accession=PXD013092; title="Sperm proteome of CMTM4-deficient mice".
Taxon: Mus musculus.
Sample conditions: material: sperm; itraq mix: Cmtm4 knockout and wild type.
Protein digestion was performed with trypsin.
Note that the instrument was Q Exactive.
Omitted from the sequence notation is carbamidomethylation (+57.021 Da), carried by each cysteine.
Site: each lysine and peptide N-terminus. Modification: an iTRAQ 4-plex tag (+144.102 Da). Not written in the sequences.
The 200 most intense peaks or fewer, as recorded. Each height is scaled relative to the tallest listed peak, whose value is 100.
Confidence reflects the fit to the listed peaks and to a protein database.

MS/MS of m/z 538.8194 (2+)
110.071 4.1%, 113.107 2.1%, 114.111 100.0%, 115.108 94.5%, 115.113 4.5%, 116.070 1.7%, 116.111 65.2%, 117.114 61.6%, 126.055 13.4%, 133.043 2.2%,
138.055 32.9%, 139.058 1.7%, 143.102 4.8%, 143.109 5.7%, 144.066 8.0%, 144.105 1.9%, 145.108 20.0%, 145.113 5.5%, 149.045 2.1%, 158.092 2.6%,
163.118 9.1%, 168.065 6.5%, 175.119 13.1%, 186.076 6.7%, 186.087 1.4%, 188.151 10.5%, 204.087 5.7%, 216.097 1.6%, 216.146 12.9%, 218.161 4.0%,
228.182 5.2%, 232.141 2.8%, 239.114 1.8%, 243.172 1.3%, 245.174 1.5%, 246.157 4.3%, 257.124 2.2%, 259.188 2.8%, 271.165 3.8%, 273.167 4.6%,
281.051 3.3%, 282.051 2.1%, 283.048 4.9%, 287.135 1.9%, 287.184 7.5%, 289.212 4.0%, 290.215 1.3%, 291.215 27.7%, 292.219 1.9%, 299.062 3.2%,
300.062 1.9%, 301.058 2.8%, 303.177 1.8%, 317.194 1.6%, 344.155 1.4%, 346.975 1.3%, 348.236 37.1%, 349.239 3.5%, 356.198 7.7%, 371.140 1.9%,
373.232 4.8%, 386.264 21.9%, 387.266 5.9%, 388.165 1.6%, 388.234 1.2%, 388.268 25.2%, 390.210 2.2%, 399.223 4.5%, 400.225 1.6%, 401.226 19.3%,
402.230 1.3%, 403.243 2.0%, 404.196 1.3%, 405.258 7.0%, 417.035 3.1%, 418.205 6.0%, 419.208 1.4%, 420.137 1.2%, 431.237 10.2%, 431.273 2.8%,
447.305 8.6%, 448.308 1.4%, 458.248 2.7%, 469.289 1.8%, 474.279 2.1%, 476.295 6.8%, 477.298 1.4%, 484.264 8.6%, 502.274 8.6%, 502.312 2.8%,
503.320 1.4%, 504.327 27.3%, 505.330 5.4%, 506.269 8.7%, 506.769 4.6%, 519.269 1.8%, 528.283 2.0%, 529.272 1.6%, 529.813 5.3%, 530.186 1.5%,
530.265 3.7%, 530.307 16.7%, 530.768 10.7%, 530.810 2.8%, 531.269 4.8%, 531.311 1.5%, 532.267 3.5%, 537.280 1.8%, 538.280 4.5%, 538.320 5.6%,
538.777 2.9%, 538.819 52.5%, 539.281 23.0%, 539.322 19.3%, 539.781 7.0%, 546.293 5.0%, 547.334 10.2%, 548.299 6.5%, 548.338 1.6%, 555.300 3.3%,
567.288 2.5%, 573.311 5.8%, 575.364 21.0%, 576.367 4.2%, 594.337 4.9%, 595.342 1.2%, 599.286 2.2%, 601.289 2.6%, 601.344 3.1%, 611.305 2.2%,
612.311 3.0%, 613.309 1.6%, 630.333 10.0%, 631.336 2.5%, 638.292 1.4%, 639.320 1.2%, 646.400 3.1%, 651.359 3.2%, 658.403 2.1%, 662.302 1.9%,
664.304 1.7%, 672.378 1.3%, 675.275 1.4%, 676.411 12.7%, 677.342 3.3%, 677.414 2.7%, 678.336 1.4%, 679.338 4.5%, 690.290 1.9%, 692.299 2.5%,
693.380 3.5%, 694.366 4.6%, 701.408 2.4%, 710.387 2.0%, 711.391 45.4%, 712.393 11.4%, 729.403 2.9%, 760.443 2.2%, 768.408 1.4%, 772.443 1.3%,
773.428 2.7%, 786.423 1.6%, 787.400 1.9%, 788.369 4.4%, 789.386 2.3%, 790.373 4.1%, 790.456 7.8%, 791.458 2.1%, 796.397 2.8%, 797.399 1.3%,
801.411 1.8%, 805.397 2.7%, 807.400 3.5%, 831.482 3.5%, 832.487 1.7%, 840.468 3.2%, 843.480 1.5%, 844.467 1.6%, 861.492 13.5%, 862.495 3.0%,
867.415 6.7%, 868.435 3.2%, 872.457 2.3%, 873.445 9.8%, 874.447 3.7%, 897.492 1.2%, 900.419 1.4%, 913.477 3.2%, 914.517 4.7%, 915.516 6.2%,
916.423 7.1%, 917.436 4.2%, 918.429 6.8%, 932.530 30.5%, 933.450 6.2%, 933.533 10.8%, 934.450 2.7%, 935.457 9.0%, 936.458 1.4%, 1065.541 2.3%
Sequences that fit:
1. AANTAGVGK	99%
Precursor error: +1.2 ppm | Share of listed intensity explained: 55% | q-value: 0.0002 | Protein: Fibronectin type III domain-containing protein 8 (Fndc8, Q9D2H8) | Protein positions: 257-265 | Protein's organism: Mus musculus | Observed mass: 1075.624 Da | Order not fixed by the main ion series: none
Explained peaks: {"114.111": "reporter", "115.108": "reporter", "115.113": "reporter", "116.111": "reporter", "117.114": "reporter", "145.108": "tag ion", "188.151": "a1", "216.146": "b1", "259.188": "a2", "287.135": "ANT internal", "287.184": "b2", "291.215": "y1", "292.219": "y1 isotope", "344.155": "NTAG internal", "348.236": "y2", "349.239": "y2 isotope", "373.232": "a3", "401.226": "b3", "402.230": "b3 isotope", "447.305": "y3", "448.308": "y3 isotope", "474.279": "a4", "484.264": "b4-18", "502.274": "b4", "504.327": "y4", "505.330": "y4 isotope", "529.813": "p-18^2+", "530.307": "p-17^2+", "530.810": "p-17^2+ isotope", "531.311": "p-17^2+ 2nd isotope", "538.819": "p^2+", "539.322": "p^2+ isotope", "555.300": "b5-18", "573.311": "b5", "575.364": "y5", "576.367": "y5 isotope", "630.333": "b6", "631.336": "b6 isotope", "658.403": "y6-18", "676.411": "y6", "677.414": "y6 isotope", "701.408": "a7", "711.391": "b7-18", "712.393": "b7-18 isotope", "729.403": "b7", "768.408": "b8-18", "772.443": "y7-18", "773.428": "y7-17", "786.423": "b8", "790.456": "y7", "791.458": "y7 isotope", "843.480": "y8-18", "844.467": "y8-17", "861.492": "y8", "862.495": "y8 isotope"}